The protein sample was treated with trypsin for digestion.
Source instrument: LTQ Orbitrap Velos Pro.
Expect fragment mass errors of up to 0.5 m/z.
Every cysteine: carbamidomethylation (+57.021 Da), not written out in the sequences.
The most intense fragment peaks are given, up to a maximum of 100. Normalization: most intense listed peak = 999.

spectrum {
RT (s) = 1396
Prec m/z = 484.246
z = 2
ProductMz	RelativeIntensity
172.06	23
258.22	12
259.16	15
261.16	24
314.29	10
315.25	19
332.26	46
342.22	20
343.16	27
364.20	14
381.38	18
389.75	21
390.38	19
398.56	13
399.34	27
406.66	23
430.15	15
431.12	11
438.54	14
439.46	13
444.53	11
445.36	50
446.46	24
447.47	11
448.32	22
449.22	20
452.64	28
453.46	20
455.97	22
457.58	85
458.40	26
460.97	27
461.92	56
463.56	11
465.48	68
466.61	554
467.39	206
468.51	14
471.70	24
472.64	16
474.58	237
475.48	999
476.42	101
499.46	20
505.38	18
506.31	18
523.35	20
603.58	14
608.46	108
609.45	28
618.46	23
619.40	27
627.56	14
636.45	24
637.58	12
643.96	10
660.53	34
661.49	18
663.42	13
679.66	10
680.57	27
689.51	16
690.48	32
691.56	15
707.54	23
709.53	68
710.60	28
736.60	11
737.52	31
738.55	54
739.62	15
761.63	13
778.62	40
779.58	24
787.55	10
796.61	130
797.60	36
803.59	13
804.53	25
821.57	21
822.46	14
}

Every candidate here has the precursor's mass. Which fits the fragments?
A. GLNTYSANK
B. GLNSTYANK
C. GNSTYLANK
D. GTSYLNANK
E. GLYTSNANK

C

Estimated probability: 99%
Identified fragments:
261.16 y2
332.26 y3
342.22 b4-H2O
343.16 b4-NH3
445.36 y4
475.48 p-H2O²⁺
608.46 y5
609.45 y5 isotope
618.46 b6-H2O
619.40 b6-NH3
636.45 b6
637.58 b6 isotope
690.48 b7-NH3
707.54 b7
709.53 y6
710.60 y6 isotope
796.61 y7
797.60 y7 isotope
804.53 b8-NH3
821.57 b8
822.46 b8 isotope